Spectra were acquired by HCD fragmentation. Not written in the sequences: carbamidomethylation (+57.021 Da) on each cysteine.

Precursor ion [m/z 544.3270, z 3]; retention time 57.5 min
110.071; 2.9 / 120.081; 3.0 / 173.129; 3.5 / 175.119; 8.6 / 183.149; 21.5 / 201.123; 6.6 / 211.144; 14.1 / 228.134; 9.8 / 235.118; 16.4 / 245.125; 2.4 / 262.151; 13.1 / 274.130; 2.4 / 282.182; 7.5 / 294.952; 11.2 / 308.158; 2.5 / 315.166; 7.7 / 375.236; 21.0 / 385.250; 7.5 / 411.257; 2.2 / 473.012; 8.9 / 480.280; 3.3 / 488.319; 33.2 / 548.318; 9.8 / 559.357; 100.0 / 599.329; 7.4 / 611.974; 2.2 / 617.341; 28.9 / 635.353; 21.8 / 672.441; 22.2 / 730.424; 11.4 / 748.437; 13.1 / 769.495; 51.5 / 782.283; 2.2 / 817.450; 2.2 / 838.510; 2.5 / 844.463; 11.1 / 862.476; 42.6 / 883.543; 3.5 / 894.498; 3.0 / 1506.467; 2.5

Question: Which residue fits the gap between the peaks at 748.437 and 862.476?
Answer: The spacing of 114.039 matches asparagine (N), whose residue mass is 114.043.

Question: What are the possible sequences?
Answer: HPSILSLNPLALISR (very high, 99%)

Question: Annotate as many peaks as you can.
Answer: [(175.119, "y1 +R"), (262.151, "y2 +S"), (375.236, "y3 +I"), (488.319, "y4 +L"), (559.357, "y5 +A"), (672.441, "y6 +L"), (769.495, "y7 +P"), (385.250, "y7++"), (883.543, "y8 +N"), (235.118, "b2 +HP"), (548.318, "b5 +SIL"), (635.353, "b6 +S"), (748.437, "b7 +L"), (862.476, "b8 +N"), (245.125, "y2-NH3"), (617.341, "b6-H2O"), (730.424, "b7-H2O"), (844.463, "b8-H2O"), (173.129, "SI-CO internal"), (183.149, "PL-CO internal"), (201.123, "SI internal"), (211.144, "PL internal"), (228.134, "LN internal"), (282.182, "PLA internal"), (315.166, "SLN internal"), (110.071, "immonium H")]

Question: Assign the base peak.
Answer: m/z: 559.357 | Ion: y5 | Description: the last 5 residues (ALISR), charge 1+

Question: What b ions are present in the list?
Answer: b2, b5, b6, b7 and b8.

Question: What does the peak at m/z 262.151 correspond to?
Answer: At m/z 262.151: y2, corresponding to the last 2 residues (SR), charge 1+.

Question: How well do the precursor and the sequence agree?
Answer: m/z (calc) = 544.3262; error = +1.6 ppm.